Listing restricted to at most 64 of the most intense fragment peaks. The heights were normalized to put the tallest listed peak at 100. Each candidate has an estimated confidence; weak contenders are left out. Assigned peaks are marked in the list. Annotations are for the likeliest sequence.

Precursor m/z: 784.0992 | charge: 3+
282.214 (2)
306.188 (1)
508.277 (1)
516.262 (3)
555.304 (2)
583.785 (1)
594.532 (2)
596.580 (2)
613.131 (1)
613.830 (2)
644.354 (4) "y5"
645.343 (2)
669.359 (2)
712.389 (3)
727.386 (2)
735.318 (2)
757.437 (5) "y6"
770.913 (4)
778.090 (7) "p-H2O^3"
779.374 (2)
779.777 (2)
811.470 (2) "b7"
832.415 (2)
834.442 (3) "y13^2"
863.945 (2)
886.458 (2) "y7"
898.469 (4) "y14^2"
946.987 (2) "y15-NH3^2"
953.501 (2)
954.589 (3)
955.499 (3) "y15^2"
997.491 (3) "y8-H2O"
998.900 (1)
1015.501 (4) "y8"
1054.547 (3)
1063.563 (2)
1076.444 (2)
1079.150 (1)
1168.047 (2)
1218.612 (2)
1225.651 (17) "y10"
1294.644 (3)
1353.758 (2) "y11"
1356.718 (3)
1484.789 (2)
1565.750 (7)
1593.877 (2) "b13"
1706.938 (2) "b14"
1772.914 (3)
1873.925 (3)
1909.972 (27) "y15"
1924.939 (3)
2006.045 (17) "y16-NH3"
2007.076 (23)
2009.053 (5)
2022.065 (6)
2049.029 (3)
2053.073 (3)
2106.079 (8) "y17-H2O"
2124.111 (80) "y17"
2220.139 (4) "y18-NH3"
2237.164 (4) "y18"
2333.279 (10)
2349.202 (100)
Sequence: LITINQQWKPIEELQNVQR
Conf.: near certain
Could also be: none close
Mods: none | Chemical formula: C105H172N30O31 | Calculated mass: 2349.2805 Da | Share of listed intensity explained: 46% | Bonds covered: 12 of 18 | Protein: Normal mucosa of esophagus-specific gene 1 protein (NMES1, Q9C002) | Protein positions: 62-80 | Taxon: Homo sapiens

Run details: Species: Homo sapiens. Sample conditions: material: esophageal biopsy. Peptides were produced with trypsin as the protease. The spectra were recorded on timsTOF Pro 2.